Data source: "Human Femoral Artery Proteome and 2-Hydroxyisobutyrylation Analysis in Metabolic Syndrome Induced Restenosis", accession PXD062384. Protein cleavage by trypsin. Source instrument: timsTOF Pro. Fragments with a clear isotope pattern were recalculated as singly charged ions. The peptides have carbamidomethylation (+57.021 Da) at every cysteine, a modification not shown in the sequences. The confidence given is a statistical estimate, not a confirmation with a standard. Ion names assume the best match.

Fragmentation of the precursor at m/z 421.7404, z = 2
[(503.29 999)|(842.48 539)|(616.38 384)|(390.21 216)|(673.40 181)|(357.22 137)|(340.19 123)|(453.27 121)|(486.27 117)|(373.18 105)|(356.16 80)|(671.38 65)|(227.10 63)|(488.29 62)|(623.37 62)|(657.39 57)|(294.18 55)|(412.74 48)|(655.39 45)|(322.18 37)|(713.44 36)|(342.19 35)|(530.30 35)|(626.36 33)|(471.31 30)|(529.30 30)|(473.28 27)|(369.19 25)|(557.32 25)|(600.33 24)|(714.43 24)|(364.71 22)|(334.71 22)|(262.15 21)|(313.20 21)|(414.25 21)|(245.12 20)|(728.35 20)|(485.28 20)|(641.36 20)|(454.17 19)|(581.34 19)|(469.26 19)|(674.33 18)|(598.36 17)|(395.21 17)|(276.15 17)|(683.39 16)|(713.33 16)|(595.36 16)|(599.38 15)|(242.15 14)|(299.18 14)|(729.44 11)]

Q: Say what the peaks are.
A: 227.10 b2, 242.15 LQ internal, 245.12 y2-NH3, 262.15 y2, 322.18 b3-H2O, 340.19 b3, 373.18 y3-NH3, 390.21 y3, 412.74 parent-H2O^2+, 453.27 b4, 485.28 y4-H2O, 486.27 y4-NH3, 503.29 y4, 581.34 b5, 598.36 y5-H2O, 616.38 y5, 842.48 parent

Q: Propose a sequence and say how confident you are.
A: PEILQSR - high

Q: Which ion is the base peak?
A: Ion: y4. m/z: 503.29. Corresponds to the last 4 residues (LQSR), charge 1+.

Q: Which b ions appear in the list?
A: b2, b3, b4 and b5.

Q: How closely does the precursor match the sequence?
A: +0.6 ppm, based on a calculated m/z of 421.7402.

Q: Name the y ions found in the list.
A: y2, y3, y4 and y5.